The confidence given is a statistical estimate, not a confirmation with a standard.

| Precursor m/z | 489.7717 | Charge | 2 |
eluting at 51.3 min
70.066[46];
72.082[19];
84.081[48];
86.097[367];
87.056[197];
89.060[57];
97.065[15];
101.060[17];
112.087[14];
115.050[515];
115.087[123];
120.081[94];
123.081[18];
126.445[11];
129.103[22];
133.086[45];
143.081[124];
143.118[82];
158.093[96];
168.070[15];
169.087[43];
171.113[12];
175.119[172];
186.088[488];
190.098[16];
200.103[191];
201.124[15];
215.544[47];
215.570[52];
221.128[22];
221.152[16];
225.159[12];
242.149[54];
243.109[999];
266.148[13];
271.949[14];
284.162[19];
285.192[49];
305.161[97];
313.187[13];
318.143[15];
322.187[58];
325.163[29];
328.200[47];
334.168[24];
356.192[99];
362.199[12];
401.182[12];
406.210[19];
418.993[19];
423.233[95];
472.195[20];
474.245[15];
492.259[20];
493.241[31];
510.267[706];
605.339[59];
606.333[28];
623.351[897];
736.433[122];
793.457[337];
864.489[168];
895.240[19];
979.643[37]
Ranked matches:
#1 (carb)-AAGLLSTFR 0.90
PTMs: carbamylation on the N-terminus; Molecular formula: C43H71N13O13; Precursor error: -0.6 ppm; Matched intensity: 82%; Bond coverage: 8 of 8; Organism: Mus musculus; Precursor neutral mass: 977.529 Da; Stretches of unproven order: none
Peak assignments:
y1 175.119
y2 322.187
y3 423.233
y4 510.267
y5 623.351
y6 736.433
y7 793.457
y8 864.489
b1 115.050
b2 186.088
b3 243.109
b4 356.192
y2-NH3 305.161
y3-NH3 406.210
y4-H2O 492.259
y4-NH3 493.241
y5-H2O 605.339
a1 87.056
a2 158.093
a4 328.200
int. GL-CO 143.118
int. GL 171.113
int. LS 201.124
int. AGL 242.149
immonium L/I 86.097
immonium R-NH3 112.087
immonium F 120.081

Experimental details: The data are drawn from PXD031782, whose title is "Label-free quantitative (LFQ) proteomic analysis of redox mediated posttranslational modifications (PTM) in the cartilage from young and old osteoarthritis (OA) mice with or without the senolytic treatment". The sample was prepared from Mus musculus. Recorded for this sample: strain: C57BL/6; material: knee joint cartilage; health: osteoarthritis (anterior cruciate ligament transection). Proteolysis was carried out with trypsin. The experiment used Q Exactive HF as its mass spectrometer.